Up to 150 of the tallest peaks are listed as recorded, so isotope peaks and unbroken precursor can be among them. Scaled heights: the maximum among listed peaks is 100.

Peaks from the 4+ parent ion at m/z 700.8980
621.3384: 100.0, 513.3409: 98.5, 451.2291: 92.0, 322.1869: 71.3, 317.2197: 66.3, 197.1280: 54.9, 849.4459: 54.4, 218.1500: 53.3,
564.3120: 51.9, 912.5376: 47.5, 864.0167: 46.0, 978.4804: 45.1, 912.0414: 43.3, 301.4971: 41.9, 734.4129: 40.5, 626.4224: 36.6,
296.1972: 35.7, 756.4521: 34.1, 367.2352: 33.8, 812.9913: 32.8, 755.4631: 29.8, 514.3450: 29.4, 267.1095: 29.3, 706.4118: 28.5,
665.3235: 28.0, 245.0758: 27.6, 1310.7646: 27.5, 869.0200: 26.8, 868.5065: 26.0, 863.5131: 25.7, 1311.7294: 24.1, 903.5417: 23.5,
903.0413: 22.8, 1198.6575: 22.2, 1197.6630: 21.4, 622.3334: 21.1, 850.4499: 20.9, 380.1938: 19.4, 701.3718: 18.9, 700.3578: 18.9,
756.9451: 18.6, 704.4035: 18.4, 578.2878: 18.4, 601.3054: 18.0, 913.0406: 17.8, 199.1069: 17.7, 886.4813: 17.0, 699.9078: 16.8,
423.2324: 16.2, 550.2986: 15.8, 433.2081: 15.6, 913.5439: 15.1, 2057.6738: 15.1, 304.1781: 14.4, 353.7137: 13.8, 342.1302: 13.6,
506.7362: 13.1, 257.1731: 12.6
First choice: ALHELGIDEPTLLRVPGSFELPVVAK
Confidence: firm, 99%
Chemical formula: C129H210N32O37
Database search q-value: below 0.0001
From protein: 6,7-dimethyl-8-ribityllumazine synthase (ribH, A0ABY6I2Q4)
Residues: 41-66
Organism: Streptomyces peucetius
Order not shown by the fragments: A1-H3, L13-F19, P22-V23, A25-K26
Peak assignments:
ion	m/z
int VP	197.1280
int PT	199.1069
y2	218.1500
int DE	245.0758
y5++	257.1731
int HE	267.1095
int PVV	296.1972
b3-H2O	304.1781
y3	317.2197
b3	322.1869
int DEP	342.1302
int PVVA	367.2352
int LHE	380.1938
a4	423.2324
b4	451.2291
y5	513.3409
y5 isotope	514.3450
b5	564.3120
b6	621.3384
y6	626.4224
b7	734.4129
y7	755.4631
y14++	756.4521
y15++	812.9913
b8	849.4459
b8 isotope	850.4499
y16++	863.5131
y16++ isotope	864.0167
y17-H2O++	903.0413
y17-H2O++ isotope	903.5417
y17++	912.0414
y17++ isotope	912.5376
y17++ 2nd isotope	913.0406
y17++ 3rd isotope	913.5439
b9	978.4804

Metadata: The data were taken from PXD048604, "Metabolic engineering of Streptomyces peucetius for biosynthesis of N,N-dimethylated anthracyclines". Sample organism: Streptomyces peucetius subsp. caesius. Proteins were proteolysed with trypsin. Instrument: Q Exactive HF, HCD.